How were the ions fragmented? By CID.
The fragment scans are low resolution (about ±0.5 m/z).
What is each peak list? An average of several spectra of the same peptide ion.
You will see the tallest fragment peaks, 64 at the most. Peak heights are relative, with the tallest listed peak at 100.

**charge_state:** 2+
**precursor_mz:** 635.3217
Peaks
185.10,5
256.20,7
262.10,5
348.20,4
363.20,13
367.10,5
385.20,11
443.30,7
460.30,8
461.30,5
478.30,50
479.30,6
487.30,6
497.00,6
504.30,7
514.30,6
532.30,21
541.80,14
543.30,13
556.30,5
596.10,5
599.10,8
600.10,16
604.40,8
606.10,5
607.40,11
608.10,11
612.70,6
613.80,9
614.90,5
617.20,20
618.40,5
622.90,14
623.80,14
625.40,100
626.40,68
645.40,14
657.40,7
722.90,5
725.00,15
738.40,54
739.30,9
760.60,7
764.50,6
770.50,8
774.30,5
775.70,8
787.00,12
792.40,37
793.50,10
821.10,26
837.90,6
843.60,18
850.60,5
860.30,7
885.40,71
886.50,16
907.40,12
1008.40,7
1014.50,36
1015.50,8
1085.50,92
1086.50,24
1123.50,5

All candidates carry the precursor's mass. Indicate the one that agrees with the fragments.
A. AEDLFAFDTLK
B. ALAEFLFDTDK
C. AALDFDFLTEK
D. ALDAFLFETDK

ALAEFLFDTDK, labeled B.

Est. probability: 0.99
Assigned peaks: y2 +DK 262.10, y3 +T 363.20, y4 +D 478.30, y5 +F 625.40, y6 +L 738.40, y7 +F 885.40, y7^2 443.30, y8 +E 1014.50, y9 +A 1085.50, y9^2 543.30, y10^2 +L 600.10, b2 +AL 185.10, b3 +A 256.20, b4 +E 385.20, b5 +F 532.30, b6 +L 645.40, b7 +F 792.40, b8 +D 907.40, b9 +T 1008.40, b10 +D 1123.50, y4-H2O 460.30, b4-H2O 367.10, b5-H2O 514.30, a5 504.30, a7 764.50, y4 M+1 479.30, y6 M+1 739.30, b7 M+1 793.50, y7 M+1 886.50, y8 M+1 1015.50, y9 M+1 1086.50